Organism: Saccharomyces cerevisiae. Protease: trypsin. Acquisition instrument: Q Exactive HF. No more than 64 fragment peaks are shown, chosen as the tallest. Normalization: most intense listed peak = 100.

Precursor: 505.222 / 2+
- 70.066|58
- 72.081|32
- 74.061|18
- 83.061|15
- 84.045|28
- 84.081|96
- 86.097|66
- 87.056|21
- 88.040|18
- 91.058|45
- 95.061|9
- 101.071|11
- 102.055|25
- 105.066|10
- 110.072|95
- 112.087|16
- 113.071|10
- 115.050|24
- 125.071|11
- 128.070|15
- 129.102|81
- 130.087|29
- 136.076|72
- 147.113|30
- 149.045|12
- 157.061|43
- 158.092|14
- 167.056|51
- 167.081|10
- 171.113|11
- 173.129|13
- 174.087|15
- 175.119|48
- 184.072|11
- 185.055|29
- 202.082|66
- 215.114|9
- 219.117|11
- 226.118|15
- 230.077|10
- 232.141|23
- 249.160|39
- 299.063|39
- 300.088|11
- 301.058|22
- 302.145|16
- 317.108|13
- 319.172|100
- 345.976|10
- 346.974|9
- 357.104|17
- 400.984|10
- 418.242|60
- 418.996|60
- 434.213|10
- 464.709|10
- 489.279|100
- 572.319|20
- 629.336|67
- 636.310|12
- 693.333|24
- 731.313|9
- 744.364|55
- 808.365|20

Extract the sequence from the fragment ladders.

Neutral precursor mass: 1008.429 Da, from m/z 505.222 at charge 2+.

y series from the C-terminal end, starting value H2O + H+ (19.018):
y1 175.119: +156.101 = R
y2 232.141: +57.022 = G
y3 319.172: +87.031 = S
y4 418.242: +99.070 = V
y5 489.279: +71.037 = A
y6 636.310: +147.031 = M(+15.99)
y7 693.333: +57.023 = G
y8 808.365: +115.032 = D
The last y ion falls 201.07 short of MH+, which corresponds to a gap that may be N + S (this step gives no order)

b ions: N-terminus first, starting mass one proton (1.007):
b2 202.082: +201.075 = a gap that may be N + S (this step gives no order)
b3 317.108: +115.026 = D

That gives [201.075]DGM[Oxidation]AVSGR; these steps do not settle the rest.

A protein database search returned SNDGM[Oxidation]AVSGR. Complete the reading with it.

- SN: calculated 201.075, observed 201.075
Total: 1008.429 Da calculated, 1008.429 Da from the precursor.

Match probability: 99%
Peak assignments: 72.081 [imm V]; 87.056 [imm N]; 88.040 [imm D]; 112.087 [imm R-NH3]; 158.092 [y1-NH3]; 174.087 [a2]; 175.119 [y1]; 184.072 [b2-H2O]; 185.055 [b2-NH3]; 202.082 [b2]; 215.114 [y2-NH3]; 232.141 [y2]; 300.088 [b3-NH3]; 302.145 [y3-NH3]; 317.108 [b3]; 319.172 [y3]; 357.104 [b4-NH3]; 418.242 [y4]; 489.279 [y5]; 572.319 [y6-CH4SO]; 629.336 [y7-CH4SO]; 636.310 [y6]; 693.333 [y7]; 744.364 [y8-CH4SO]; 808.365 [y8]